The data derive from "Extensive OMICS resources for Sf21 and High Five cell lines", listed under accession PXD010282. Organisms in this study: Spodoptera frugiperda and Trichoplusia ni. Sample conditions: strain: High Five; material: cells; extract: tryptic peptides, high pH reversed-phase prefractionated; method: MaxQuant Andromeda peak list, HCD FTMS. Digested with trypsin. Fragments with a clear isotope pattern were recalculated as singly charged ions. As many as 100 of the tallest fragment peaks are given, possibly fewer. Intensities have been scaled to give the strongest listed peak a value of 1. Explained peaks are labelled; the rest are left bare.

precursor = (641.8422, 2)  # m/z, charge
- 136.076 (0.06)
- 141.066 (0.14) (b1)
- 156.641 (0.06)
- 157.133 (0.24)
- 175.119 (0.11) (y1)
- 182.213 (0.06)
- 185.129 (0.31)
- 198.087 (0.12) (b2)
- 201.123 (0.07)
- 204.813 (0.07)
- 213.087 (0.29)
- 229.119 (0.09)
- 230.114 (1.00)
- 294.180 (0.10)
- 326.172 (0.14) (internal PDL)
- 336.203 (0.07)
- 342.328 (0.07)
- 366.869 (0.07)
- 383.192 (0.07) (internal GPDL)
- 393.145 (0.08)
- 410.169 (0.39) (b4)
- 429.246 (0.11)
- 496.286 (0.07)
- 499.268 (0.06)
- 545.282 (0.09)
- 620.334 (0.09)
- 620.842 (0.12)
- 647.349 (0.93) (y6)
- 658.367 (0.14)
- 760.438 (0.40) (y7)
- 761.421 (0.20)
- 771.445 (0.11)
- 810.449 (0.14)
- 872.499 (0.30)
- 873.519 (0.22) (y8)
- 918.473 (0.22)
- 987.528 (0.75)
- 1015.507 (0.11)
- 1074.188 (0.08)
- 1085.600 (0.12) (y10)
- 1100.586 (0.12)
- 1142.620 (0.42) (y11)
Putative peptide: [Carbamyl]-PGPDLLSSQGLR (moderate)
Precursor neutral mass: 1281.670 Da